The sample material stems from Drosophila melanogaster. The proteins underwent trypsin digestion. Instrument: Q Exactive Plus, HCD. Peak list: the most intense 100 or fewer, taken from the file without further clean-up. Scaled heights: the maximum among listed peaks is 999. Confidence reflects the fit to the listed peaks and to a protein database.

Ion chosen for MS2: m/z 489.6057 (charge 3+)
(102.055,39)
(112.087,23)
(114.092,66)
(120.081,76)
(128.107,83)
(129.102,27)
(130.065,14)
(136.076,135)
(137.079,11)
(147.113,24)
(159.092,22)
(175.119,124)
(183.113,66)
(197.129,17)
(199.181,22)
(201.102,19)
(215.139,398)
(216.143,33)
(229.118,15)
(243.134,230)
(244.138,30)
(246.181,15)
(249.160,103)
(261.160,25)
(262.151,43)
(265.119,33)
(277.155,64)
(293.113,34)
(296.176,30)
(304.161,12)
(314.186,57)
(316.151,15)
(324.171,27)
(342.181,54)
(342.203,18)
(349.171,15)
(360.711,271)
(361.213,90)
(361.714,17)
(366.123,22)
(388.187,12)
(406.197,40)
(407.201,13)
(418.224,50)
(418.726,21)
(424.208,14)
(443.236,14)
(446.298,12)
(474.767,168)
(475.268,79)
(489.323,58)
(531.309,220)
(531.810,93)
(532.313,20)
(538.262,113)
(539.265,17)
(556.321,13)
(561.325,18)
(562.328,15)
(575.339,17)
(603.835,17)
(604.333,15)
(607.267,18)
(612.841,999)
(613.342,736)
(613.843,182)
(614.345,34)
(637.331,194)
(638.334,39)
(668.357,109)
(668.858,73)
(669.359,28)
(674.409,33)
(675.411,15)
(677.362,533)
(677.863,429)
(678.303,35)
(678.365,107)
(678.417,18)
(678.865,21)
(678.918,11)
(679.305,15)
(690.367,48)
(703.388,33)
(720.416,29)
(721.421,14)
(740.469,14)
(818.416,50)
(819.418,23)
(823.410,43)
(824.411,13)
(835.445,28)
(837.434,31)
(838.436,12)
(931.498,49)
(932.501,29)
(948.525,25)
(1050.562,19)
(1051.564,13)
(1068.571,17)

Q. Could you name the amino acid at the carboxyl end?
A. Arginine, symbol R.

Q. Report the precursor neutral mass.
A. Neutral mass = 3 × (m/z − 1.00728) = 1465.795 Da.

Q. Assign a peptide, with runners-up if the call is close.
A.
- IEYLLDFLRER: confident, 99%

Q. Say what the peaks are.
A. 102.055 = immonium E, 112.087 = immonium R-NH3, 120.081 = immonium F, 136.076 = immonium Y, 137.079 = immonium Y 13C, 175.119 = y_1, 215.139 = a_2, 216.143 = a_2 13C, 229.118 = internal-LD, 243.134 = b_2, 244.138 = b_2 13C, 249.160 = internal-YL-CO, 261.160 = internal-FL, 265.119 = internal-EY-CO, 277.155 = internal-YL, 293.113 = internal-EY, 304.161 = y_2, 342.203 = internal-LLD, 360.711 = y_5(2+), 361.213 = y_5(2+) 13C, 361.714 = y_5(2+) 13C2, 388.187 = b_3-H2O, 406.197 = b_3, 407.201 = b_3 13C, 418.224 = y_6(2+), 418.726 = y_6(2+) 13C, 443.236 = y_3-NH3, 474.767 = y_7(2+), 475.268 = y_7(2+) 13C, 531.309 = y_8(2+), 531.810 = y_8(2+) 13C, 532.313 = y_8(2+) 13C2, 556.321 = y_4-NH3, 603.835 = y_9-H2O(2+), 604.333 = y_9-H2O(2+) 13C, 612.841 = y_9(2+), 613.342 = y_9(2+) 13C, 613.843 = y_9(2+) 13C2, 614.345 = y_9(2+) 13C3, 668.357 = y_10-H2O(2+), 668.858 = y_10-H2O(2+) 13C, 669.359 = y_10-H2O(2+) 13C2, 677.362 = y_10(2+), 677.863 = y_10(2+) 13C, 678.365 = y_10(2+) 13C2, 678.865 = y_10(2+) 13C3, 703.388 = y_5-NH3, 720.416 = y_5, 721.421 = y_5 13C, 818.416 = y_6-NH3, 819.418 = y_6-NH3 13C, 835.445 = y_6, 931.498 = y_7-NH3, 932.501 = y_7-NH3 13C, 948.525 = y_7

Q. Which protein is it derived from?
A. Trio (trio, Q7KY09), residues 867 to 877 (other genes whose proteins hold it: 1).

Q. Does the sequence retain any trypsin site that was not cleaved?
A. The count is 1, after R9.

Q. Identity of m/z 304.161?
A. m/z 304.161 corresponds to y_2, i.e. the last 2 residues (ER), charge 1+.